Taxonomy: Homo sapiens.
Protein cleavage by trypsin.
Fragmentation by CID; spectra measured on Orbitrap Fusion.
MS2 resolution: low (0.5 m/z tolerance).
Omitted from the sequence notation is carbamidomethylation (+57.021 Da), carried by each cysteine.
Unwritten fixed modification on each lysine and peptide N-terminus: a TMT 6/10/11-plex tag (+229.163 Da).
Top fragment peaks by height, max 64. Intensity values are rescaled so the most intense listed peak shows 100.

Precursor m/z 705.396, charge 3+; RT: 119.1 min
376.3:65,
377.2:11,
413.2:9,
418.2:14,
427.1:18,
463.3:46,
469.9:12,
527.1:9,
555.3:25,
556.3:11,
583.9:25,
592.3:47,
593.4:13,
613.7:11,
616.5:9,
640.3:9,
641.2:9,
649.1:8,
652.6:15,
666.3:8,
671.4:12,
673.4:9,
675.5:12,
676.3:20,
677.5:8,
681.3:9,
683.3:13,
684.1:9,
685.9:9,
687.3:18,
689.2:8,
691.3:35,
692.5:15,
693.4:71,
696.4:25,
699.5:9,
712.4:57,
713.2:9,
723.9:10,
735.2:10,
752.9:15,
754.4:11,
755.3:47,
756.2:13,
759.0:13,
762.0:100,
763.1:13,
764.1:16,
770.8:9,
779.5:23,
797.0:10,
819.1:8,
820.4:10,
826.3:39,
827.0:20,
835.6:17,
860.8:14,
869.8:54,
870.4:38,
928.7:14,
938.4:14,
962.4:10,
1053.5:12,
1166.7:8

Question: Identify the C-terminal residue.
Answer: It is lysine (K).

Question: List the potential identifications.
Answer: STPPAAALDLQEVESK (confidence 0.99)

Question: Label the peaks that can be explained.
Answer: y1 (376.3) | y2 (463.3) | y3 (592.3) | y4 (691.3) | y5 (820.4) | b2 (418.2) | b5 (683.3) | b6 (754.4) | b8 (938.4) | b8++ (469.9) | b9 (1053.5) | b10 (1166.7) | b10++ (583.9) | b12++ (712.4) | b13++ (762.0) | b14++ (826.3) | b15++ (869.8) | y4-H2O (673.4) | b13-H2O++ (752.9) | p-H2O+++ (699.5) | y1 13C (377.2) | y3 13C (593.4) | y4 13C (692.5)

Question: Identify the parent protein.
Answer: Sorting nexin-18 (SNX18, Q96RF0), residues 412 to 427.

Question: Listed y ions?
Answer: y1, y2, y3, y4 and y5.

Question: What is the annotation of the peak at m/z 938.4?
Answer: m/z 938.4 is due to b8, that is, the first 8 residues (STPPAAAL), charge 1+.

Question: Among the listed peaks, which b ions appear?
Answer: b2, b5, b6, b8, b9, b10, b12, b13, b14 and b15.